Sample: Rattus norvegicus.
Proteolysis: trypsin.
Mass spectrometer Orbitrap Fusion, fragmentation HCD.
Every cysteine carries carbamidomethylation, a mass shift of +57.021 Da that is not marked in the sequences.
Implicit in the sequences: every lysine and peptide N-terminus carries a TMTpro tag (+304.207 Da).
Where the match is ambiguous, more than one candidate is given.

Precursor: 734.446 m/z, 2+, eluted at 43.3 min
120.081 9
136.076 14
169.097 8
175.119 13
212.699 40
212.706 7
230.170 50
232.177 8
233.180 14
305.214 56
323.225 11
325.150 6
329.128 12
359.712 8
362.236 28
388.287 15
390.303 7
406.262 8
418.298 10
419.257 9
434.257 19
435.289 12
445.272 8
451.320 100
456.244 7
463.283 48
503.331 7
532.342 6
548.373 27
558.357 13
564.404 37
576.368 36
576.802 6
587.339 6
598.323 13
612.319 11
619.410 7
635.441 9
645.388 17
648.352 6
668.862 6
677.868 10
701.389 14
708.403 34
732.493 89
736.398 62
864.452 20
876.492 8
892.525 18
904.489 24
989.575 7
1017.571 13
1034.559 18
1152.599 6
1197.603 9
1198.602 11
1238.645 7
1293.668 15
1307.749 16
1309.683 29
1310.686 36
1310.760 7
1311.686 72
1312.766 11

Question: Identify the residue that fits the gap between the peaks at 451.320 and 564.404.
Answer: Between the peaks lies a gap of 113.084, matching leucine or isoleucine (L/I), for which the residue mass is 113.084.

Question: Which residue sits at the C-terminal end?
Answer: K = lysine.

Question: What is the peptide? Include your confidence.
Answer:
- GTLCPALK (prob. 99%)

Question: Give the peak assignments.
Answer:
169.097,PA internal
305.214,intact tag
329.128,CPA internal
362.236,b1
435.289,a2
445.272,b2-H2O
451.320,y1
463.283,b2
548.373,a3
558.357,b3-H2O
564.404,y2
576.368,b3
635.441,y3
708.403,a4
732.493,y4
736.398,b4
876.492,a6
892.525,y5
904.489,b6
989.575,a7
1017.571,b7

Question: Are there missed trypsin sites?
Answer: There are none.